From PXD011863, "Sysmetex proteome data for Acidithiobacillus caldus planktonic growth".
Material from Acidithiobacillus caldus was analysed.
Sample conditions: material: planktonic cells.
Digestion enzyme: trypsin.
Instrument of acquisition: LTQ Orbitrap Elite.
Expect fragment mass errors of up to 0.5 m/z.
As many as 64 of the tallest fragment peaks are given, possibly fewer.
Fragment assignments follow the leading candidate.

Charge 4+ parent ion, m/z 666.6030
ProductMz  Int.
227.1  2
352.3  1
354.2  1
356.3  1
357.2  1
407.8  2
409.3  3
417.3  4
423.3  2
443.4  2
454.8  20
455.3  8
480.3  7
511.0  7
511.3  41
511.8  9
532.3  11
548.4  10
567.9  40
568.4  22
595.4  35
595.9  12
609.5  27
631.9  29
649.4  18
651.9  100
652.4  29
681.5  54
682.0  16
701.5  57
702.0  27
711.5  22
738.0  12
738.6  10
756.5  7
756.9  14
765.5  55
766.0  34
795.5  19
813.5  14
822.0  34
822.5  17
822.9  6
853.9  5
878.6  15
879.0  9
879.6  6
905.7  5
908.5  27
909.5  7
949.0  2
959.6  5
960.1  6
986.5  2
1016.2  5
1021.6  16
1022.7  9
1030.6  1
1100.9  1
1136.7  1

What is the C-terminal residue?
R = arginine.

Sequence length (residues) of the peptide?
Residue count: 24.

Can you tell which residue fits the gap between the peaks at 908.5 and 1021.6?
Here the gap is 113.1, a match for leucine or isoleucine (L/I) with its residue mass of 113.1.

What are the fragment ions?
532.3 = y5, 480.3 = y9^2, 595.4 = y11^2 +DD, 651.9 = y12^2 +L, 701.5 = y13^2 +V, 765.5 = y14^2 +Q, 822.0 = y15^2 +L, 548.4 = y15^3, 878.6 = y16^2 +L, 908.5 = b8, 454.8 = b8^2, 1021.6 = b9 +L, 511.3 = b9^2, 567.9 = b10^2 +L, 631.9 = b11^2 +Q, 738.0 = b13^2 +VL, 1016.2 = b18^2, 756.5 = y14-H2O^2, 681.5 = b6 or b12^2, 795.5 = b7 or b14^2, 909.5 = b8 13C, 1022.7 = b9 13C

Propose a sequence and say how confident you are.
AHPEVFNILLQVLDDGRLTDGQGR - high

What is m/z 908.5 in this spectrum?
m/z 908.5 is due to b8, that is, the first 8 residues (AHPEVFNI), charge 1+.

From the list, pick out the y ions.
y5, y9, y11, y12, y13, y14, y15 and y16.

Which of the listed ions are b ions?
b8, b9, b10, b11, b13 and b18.

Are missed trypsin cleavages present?
1, on the C-terminal side of R17.